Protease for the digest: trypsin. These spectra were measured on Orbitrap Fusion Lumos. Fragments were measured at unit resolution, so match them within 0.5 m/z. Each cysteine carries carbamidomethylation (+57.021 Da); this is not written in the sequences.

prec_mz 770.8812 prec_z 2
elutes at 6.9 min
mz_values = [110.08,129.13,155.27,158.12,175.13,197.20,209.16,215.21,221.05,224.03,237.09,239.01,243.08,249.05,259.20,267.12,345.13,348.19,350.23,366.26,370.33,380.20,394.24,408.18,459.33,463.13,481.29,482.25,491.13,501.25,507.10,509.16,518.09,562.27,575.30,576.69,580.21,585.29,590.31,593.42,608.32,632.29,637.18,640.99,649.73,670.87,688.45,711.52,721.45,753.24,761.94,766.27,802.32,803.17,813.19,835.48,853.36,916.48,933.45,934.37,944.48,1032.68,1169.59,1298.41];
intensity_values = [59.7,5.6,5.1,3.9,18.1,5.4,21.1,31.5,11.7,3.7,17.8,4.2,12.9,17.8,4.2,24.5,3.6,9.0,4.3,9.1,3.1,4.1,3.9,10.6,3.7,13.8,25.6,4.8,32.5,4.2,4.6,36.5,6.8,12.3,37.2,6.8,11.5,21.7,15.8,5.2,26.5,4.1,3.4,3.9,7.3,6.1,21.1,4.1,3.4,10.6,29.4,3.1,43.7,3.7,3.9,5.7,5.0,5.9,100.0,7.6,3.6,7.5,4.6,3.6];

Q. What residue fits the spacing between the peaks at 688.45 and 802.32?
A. The gap equals 113.87 and corresponds to asparagine (N), which has a residue mass of 114.04.

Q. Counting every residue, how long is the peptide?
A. Number of residues: 13.

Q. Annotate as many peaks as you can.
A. 175.13: y1, 575.30: y5, 688.45: y6, 802.32: y7, 933.45: y8, 1032.68: y9, 1169.59: y10, 585.29: y10^2, 649.73: y11^2, 243.08: b2, 509.16: b4, 608.32: b5, 853.36: b7, 158.12: y1-NH3, 259.20: y2-NH3, 501.25: y4-NH3, 916.48: y8-NH3, 491.13: b4-H2O, 590.31: b5-H2O, 721.45: b6-H2O, 835.48: b7-H2O, 215.21: a2, 481.29: a4, 580.21: a5, 761.94: prec-H2O^2, 110.08: Imm-H, 803.17: y7 13C, 934.37: y8 13C

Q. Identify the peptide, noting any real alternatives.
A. EIEHVMNLGNQTR (almost certain, 99%)

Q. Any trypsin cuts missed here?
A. None were missed.

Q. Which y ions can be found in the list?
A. y1, y5, y6, y7, y8, y9, y10 and y11.

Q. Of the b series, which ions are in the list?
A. b2, b4, b5 and b7.

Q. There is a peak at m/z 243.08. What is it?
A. m/z 243.08 corresponds to b2, i.e. the first 2 residues (EI), charge 1+.